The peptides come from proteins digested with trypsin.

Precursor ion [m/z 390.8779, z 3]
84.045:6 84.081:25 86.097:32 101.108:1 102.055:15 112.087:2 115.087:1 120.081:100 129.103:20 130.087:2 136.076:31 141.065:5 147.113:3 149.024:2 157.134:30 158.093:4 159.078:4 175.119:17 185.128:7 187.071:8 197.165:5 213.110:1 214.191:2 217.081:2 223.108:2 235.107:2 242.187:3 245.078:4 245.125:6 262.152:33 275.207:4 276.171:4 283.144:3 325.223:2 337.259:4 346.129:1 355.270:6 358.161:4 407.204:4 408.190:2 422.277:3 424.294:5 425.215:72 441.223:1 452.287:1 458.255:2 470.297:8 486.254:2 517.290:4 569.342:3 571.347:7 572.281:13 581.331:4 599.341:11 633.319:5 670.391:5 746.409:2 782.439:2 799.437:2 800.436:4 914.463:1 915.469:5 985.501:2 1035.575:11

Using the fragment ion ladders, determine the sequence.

The precursor appears at m/z 390.8779 with charge 3+; its neutral mass is 1169.612 Da.

y series (read from the C-terminus; start 19.018, water plus a proton):
y1 175.119: +156.101 = R
y2 262.152: +87.033 = S
y3 425.215: +163.063 = Y
y4 572.281: +147.066 = F
Whole peptide (MH+) minus the last y ion: 598.34 = a gap, left open

b series, N-terminal end first, starting from the mass of a proton (1.007):
b2 242.187: +241.180 = possibly K + L/I
b3 355.270: +113.083 = L/I
b4 470.297: +115.027 = D
b5 599.341: +129.044 = E
b6 746.409: +147.068 = F
The last b ion falls 406.20 short of MH+ minus water, which corresponds to a gap, left open

What the steps support is [241.180]LDEFYSR; they leave the rest open. Each L may be isoleucine.

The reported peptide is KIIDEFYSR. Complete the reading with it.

- KI: calculated 241.179, observed 241.180
The whole peptide comes to 1169.608 Da, against 1169.612 measured.

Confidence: firm
Peak annotations: y1 175.119, y2 262.152, y3 425.215, y3(2+) 213.110, y4 572.281, b2 242.187, b3 355.270, b4 470.297, b5 599.341, b6 746.409, y1-17 158.093, y2-17 245.125, y3-18 407.204, y3-17 408.190, b3-18 337.259, b4-18 452.287, b5-18 581.331, a1 101.108, a2 214.191, a5 571.347, DE-28 internal 217.081, DE internal 245.078, IDE internal 358.161, immonium E-18 84.045, immonium K-17 84.081, immonium L/I 86.097, immonium E 102.055, immonium R-17 112.087, immonium F 120.081, immonium Y 136.076
Another precursor seems to contribute: ALADETFFKK, charge 3, m/z 390.54; its peaks: y1 147.113, b2 185.128, y2 275.207, y3 422.277, y4 569.342, y5 670.391, y6 799.437, y7 914.463, y8 985.501